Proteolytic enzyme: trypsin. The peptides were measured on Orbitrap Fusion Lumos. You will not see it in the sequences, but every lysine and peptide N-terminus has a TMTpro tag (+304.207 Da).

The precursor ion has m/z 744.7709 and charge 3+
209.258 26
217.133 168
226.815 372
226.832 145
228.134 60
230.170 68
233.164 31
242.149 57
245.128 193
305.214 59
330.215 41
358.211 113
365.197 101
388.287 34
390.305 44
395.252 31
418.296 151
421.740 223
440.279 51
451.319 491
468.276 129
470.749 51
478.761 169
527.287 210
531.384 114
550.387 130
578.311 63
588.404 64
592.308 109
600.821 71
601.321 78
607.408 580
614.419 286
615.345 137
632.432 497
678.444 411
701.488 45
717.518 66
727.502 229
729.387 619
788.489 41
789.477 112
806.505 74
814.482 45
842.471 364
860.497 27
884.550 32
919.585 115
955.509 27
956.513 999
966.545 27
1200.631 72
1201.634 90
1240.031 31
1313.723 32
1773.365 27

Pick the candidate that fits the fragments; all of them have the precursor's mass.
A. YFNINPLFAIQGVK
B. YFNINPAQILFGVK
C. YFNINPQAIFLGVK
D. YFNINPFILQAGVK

D. Tally of matched b and y ions: 10 for A, 8 for B, 8 for C and 13 for D.

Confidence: 0.99
Assigned peaks:
int(PF-CO): 217.133
int(NI): 228.134
int(LQ): 242.149
int(PF): 245.128
intact tag: 305.214
int(PFI): 358.211
a1: 440.279
y1: 451.319
b1: 468.276
y2: 550.387
y3: 607.408
b2: 615.345
y4: 678.444
b3: 729.387
y5-NH3: 789.477
y5: 806.505
b4: 842.471
y6: 919.585
b5: 956.513
b7: 1200.631
b7 iso1: 1201.634
b8: 1313.723